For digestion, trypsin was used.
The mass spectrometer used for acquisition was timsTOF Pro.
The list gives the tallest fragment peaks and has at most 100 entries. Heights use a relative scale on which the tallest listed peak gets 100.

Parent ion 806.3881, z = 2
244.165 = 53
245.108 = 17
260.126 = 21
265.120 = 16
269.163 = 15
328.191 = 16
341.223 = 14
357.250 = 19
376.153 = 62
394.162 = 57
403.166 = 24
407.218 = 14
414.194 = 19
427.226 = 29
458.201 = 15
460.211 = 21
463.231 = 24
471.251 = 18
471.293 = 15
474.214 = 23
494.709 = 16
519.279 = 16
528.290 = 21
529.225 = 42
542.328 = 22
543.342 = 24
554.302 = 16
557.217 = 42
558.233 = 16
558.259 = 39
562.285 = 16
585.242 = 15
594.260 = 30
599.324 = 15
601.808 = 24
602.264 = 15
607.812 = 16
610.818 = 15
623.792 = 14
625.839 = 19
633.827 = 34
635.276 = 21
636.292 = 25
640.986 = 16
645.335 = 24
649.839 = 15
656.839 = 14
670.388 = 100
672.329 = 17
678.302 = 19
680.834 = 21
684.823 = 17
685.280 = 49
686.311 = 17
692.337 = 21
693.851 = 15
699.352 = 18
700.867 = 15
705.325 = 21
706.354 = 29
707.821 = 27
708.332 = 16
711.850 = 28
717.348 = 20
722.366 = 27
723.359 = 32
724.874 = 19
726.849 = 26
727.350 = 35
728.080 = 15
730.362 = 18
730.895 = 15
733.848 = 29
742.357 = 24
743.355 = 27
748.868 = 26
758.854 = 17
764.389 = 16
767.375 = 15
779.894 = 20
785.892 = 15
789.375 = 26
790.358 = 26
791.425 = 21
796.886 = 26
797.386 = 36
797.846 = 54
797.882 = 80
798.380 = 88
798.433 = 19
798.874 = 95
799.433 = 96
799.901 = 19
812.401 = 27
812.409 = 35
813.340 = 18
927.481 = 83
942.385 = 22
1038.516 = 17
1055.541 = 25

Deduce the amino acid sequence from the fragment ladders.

The precursor at m/z 806.3881, charge 2+, has a neutral mass of 1610.762 Da.

y series, C-terminal residue first, counted from water plus a proton (19.018):
y2 244.165: +225.147 = a gap that could be K + P
y3 357.250: +113.085 = L/I
y4 471.293: +114.043 = N
y5 542.328: +71.035 = A
y6 670.388: +128.060 = Q
y7 799.433: +129.045 = E
y8 927.481: +128.048 = Q
y9 1055.541: +128.060 = Q
From the final y ion to the full peptide (MH+): 556.23 = a gap, not read here

For the b series, read from the N-terminus and start from a proton (1.007):
b2 265.120: +264.113 = a gap that could be T + Y
b3 394.162: +129.042 = E
b4 557.217: +163.055 = Y
b5 685.280: +128.063 = Q
b6 813.340: +128.060 = Q
b7 942.385: +129.045 = E

That gives {264.113}EYQQEQANL{225.147}; these steps do not settle the rest. Any L could be I.

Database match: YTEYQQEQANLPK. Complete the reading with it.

264.113: YT, 264.111 by calculation
225.147: PK, 225.148 by calculation
The peptide's calculated mass is 1610.758 Da.

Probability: 0.99
Marked peaks:
- 244.165: y2
- 265.120: b2
- 357.250: y3
- 376.153: b3-H2O
- 394.162: b3
- 427.226: internal QANL
- 471.293: y4
- 519.279: y9-H2O²⁺
- 529.225: a4
- 542.328: y5
- 557.217: b4
- 670.388: y6
- 685.280: b5
- 797.386: prec-H2O²⁺
- 797.882: prec-NH3²⁺
- 798.380: prec-NH3²⁺ 13C
- 799.433: y7
- 813.340: b6
- 927.481: y8
- 942.385: b7
- 1038.516: y9-NH3
- 1055.541: y9